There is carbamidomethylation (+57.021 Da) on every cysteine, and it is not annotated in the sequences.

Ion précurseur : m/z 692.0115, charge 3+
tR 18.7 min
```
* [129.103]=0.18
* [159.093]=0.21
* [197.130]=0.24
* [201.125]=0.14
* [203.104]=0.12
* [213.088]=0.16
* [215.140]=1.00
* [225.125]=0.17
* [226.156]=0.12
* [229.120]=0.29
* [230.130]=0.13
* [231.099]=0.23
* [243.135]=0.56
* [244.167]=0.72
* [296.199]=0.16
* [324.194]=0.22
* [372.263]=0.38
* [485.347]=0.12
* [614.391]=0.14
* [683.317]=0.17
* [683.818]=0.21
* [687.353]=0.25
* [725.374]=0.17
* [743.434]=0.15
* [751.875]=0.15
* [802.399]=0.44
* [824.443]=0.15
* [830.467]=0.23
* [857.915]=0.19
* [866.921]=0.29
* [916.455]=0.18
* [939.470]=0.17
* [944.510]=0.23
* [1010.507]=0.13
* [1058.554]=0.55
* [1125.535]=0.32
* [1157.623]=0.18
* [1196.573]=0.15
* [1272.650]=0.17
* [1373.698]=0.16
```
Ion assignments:
- 244.167: y2
- 372.263: y3
- 485.347: y4
- 614.391: y5
- 743.434: y6
- 830.467: y7
- 944.510: y8
- 1058.554: y9
- 1157.623: y10
- 1272.650: y11
- 1373.698: y12
- 687.353: y12 2+
- 751.875: y13 2+
- 866.921: y15 2+
- 916.455: y16 2+
- 243.135: b2
- 129.103: y1-H2O
- 226.156: y2-H2O
- 857.915: y15-H2O 2+
- 225.125: b2-H2O
- 324.194: b3-H2O
- 215.140: a2
- 201.125: VE-CO internal
- 203.104: ET-CO internal
- 213.088: ET-H2O internal
- 229.120: VE internal
- 231.099: ET internal
First choice: ELVETETDVNNSEEIKPK 0.99
Formula: C87H144N22O36
Calculated monoisotopic mass: 2073.0114 Da
Precursor mass error: +0.6 ppm
Matched intensity: 73%
Bonds covered: 14 of 17
Organism: Kuenenia stuttgartiensis
Neutral mass: 2073.013 Da

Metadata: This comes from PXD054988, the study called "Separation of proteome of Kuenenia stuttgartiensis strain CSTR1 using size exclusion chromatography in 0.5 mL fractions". The biological material was derived from Candidatus Kuenenia stuttgartensis. The peptides result from digestion with trypsin. The mass spectrometer used was Orbitrap Fusion, with HCD as the fragmentation method.